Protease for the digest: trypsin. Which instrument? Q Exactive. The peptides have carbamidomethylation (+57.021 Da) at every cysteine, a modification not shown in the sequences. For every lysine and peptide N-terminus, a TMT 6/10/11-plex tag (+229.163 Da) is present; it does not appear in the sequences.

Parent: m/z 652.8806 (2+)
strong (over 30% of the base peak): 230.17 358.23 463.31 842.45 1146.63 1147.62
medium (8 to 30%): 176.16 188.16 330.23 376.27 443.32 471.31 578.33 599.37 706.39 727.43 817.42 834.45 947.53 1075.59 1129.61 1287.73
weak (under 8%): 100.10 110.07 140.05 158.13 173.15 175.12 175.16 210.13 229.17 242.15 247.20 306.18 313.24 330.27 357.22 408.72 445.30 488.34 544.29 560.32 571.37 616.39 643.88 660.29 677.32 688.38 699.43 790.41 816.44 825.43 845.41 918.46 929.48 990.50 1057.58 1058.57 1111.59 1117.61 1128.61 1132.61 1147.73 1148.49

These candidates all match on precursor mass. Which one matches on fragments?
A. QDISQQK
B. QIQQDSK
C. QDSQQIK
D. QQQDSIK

QIQQDSK (B). Matched ions (b and y): 4 for A, 12 for B, 4 for C and 4 for D.

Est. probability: 0.99
Peak labels:
230.17	tag ion
242.15	int IQ
330.23	a1
358.23	b1
376.27	y1
408.72	y5-H2O++
443.32	a2
445.30	y2-H2O
463.31	y2
471.31	b2
560.32	y3-H2O
571.37	a3
578.33	y3
599.37	b3
643.88	p-H2O++
688.38	y4-H2O
699.43	a4
706.39	y4
727.43	b4
816.44	y5-H2O
817.42	y5-NH3
825.43	b5-NH3
834.45	y5
842.45	b5
929.48	b6
947.53	y6